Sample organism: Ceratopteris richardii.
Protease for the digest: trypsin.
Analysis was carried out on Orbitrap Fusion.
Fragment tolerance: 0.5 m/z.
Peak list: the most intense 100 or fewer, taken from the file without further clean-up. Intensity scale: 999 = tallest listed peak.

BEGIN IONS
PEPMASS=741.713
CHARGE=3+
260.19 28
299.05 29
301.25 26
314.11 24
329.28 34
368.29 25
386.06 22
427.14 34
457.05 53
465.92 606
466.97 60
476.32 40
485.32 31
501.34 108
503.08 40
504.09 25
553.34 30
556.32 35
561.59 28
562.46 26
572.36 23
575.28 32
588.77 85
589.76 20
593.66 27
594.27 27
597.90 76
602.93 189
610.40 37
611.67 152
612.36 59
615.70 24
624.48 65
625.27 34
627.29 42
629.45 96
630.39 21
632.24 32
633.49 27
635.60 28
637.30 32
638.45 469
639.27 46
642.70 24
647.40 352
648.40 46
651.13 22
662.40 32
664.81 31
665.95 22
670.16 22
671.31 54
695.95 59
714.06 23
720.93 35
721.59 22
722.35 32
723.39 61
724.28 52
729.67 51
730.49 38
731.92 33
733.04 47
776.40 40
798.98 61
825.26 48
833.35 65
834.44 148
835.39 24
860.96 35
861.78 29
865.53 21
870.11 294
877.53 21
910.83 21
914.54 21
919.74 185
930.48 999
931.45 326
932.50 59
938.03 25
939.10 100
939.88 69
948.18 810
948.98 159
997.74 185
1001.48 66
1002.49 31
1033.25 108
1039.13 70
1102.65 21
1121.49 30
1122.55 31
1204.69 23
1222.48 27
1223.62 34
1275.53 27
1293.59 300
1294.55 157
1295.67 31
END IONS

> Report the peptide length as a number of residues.
Peptide length = 23 residues.

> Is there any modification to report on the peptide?
The answer is no.

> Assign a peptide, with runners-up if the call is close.
ASAVGVAAIHDETAPGNSVTDLK
Match probability: 99%

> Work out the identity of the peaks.
260.19: y2 | 329.28: b4 | 386.06: b5 | 465.92: y9++ | 476.32: y4 | 485.32: b6 | 501.34: y10++ | 556.32: b7 | 575.28: y5 | 602.93: b13-H2O++ | 611.67: b13++ | 627.29: b8 | 638.45: b14-H2O++ | 647.40: b14++ | 662.40: y6 | 776.40: y7 | 833.35: y8 | 834.44: y16++ | 870.11: y17++ | 877.53: b10 | 919.74: y18++ | 930.48: y9 | 931.45: y9 isotope | 939.10: y19-H2O++ | 948.18: y19++ | 997.74: y20++ | 1001.48: y10 | 1002.49: y10 isotope | 1033.25: y21++ | 1102.65: y11 | 1121.49: b12 | 1222.48: b13 | 1293.59: b14 | 1294.55: b14 isotope